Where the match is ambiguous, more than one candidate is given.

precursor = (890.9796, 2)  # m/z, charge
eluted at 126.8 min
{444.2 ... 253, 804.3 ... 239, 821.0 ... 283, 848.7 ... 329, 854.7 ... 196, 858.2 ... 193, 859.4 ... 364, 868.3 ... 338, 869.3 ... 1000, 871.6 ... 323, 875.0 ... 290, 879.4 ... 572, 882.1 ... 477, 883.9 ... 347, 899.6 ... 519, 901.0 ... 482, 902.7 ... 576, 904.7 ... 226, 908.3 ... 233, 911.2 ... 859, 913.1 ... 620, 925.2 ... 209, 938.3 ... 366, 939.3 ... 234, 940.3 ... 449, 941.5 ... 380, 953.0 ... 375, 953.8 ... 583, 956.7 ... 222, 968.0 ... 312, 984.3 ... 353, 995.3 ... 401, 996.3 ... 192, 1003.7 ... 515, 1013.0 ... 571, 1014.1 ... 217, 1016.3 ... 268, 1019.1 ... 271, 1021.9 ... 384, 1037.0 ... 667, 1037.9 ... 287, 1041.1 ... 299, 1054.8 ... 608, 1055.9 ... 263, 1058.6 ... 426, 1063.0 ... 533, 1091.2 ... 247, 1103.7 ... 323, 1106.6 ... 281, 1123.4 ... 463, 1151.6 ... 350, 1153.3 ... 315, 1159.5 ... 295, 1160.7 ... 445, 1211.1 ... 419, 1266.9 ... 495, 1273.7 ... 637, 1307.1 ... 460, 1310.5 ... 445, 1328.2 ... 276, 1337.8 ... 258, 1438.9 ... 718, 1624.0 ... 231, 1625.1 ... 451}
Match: (tmt)-LTAC(cam)QVATAFNLSR (high, 90%)
PTMs: a TMT 6/10/11-plex tag on the N-terminus and carbamidomethylation on C4
Error: -3.3 ppm
Explained intensity: 15%
Source protein: Probable bifunctional dTTP/UTP pyrophosphatase/methyltransferase protein (ASMTL, O95671)
Peak labels: b2 (444.2) | y8 (879.4) | precursor-H2O²⁺ (882.1) | b6 (902.7) | b7-NH3 (956.7) | y10 (1106.6) | y11 (1266.9) | y12 (1337.8) | y13 (1438.9)

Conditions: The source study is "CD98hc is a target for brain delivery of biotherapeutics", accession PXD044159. The sample was prepared from Homo sapiens. Protease: trypsin. Run on Orbitrap Fusion, fragmented with CID. Fragments were measured at unit resolution, so match them within 0.5 m/z.